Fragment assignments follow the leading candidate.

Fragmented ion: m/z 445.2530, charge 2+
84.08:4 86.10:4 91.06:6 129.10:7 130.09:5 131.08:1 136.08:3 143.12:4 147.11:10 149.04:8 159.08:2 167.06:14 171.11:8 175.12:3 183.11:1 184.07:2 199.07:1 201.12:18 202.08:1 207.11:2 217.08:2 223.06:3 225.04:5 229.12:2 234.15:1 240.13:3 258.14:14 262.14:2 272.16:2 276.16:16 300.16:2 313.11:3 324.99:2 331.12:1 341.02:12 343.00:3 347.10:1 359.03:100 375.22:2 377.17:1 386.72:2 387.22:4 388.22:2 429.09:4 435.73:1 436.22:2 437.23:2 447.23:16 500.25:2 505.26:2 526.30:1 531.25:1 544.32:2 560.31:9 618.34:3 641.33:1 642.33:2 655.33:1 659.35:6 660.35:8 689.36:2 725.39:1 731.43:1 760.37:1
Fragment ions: 147.11: y1, 262.14: y2, 377.17: y3, 505.26: y4, 618.34: y5, 731.43: y6, 159.08: b2, 272.16: b3, 129.10: y1-H2O, 130.09: y1-NH3, 131.08: a2, 84.08: imm(K-NH3), 86.10: imm(L/I)
Top hit: SAIIKDDK
Confidence in the match: 80%
Could also be: VTAIDKDK (prob. 10%)
Measured neutral mass: 888.491 Da

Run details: Experimental condition: organism: Saccharomyces cerevisiae. Proteolytic enzyme: trypsin. Fragmentation technique: HCD.